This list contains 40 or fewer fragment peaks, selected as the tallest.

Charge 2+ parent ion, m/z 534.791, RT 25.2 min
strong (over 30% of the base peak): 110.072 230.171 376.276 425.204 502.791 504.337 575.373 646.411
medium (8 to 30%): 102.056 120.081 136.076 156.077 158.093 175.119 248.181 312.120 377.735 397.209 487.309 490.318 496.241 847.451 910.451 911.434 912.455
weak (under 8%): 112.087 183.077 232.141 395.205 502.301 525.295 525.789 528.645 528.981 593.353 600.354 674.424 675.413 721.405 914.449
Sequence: (tmt)-ALEGM(ox)FR
Probability correct: 0.70
Other possibilities: none found
Observed mass: 1067.567 Da
Annotation:
102.056: imm E
112.087: imm R-NH3
120.081: imm F
158.093: y_1-NH3
175.119: y_1
230.171: cleaved tag
502.791: precursor-CH4SO²⁺
525.789: precursor-H2O²⁺
600.354: b_4

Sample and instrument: Organism of origin: Rattus norvegicus. Experimental condition: material: adenohypophysis; multiplexed conditions: negative control and GnRH (gonadorelin) treated. Peptides were generated by digestion with trypsin. The spectra come from Q Exactive HF, and fragmentation was by HCD.